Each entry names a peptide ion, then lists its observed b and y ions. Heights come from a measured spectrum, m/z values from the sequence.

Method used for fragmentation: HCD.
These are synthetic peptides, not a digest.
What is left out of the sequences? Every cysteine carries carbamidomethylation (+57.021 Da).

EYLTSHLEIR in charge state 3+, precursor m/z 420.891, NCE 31
175.119 15 y1
288.203 46 y2
293.113 1 b2
334.198 100 y5++
377.714 56 y6++
417.246 35 y3
428.238 63 y7++
484.780 19 y8++
530.330 75 y4
566.311 1 y9++
667.389 30 y5
754.421 28 y6
855.468 11 y7

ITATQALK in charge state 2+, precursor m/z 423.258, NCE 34
147.113 16 y1
215.139 22 b2
260.197 20 y2
286.176 1 b3
331.234 30 y3
459.293 13 y4
560.340 32 y5
586.320 6 b6
631.377 84 y6
732.425 100 y7

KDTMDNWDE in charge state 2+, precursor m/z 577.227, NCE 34
148.060 100 y1
244.129 21 b2
263.087 67 y2
345.177 12 b3
449.167 3 y3
476.217 15 b4
591.244 31 b5
705.287 30 b6
891.367 12 b7
1006.393 18 b8

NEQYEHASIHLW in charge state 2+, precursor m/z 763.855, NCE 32
205.097 42 y1
244.093 36 b2
318.181 58 y2
372.151 45 b3
455.240 33 y3
605.268 100 b10++
726.393 22 y6
801.316 21 b6
863.452 24 y7
872.353 27 b7
959.385 65 b8
1072.469 67 b9
1155.558 23 y9

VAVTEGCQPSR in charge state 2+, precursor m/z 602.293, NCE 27
171.113 66 b2
175.119 3 y1
262.151 2 y2
270.181 24 b3
359.204 31 y3
371.229 11 b4
417.182 4 y7++
467.706 22 y8++
487.262 9 y4
500.271 6 b5
517.240 34 y9++
552.759 4 y10++
557.293 2 b6
647.293 11 y5
704.314 68 y6
717.324 1 b7
833.357 49 y7
845.382 4 b8
934.405 100 y8
942.435 1 b9
1033.473 30 y9
1104.510 8 y10

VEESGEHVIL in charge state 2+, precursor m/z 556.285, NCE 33
132.102 17 y1
229.118 100 b2
245.186 13 y2
358.161 8 b3
377.708 3 y7++
384.662 13 b7++
434.196 5 b8++
481.313 13 y4
610.356 2 y5
631.257 2 b6
667.377 8 y6
754.409 25 y7
768.316 53 b7
867.384 15 b8
883.452 46 y8
980.468 5 b9
1012.495 30 y9

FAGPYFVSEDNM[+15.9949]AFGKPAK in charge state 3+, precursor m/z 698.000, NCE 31
147.113 33 y1
218.150 12 y2
219.113 75 b2
276.134 32 b3
315.203 100 y3
359.716 4 y7++
433.234 5 y8++
490.255 16 y9++
500.319 30 y5
547.769 12 y10++
612.290 13 y11++
647.388 37 y6
655.806 60 y12++
683.319 12 b6
705.340 45 y13++
718.425 27 y7
778.874 43 y14++
782.387 9 b7
860.406 24 y15++
865.460 13 y8
908.932 20 y16++
937.443 48 y17++
972.962 22 y18++
979.503 9 y9
1094.530 11 y10
1223.573 8 y11
1310.604 32 y12
1409.673 10 y13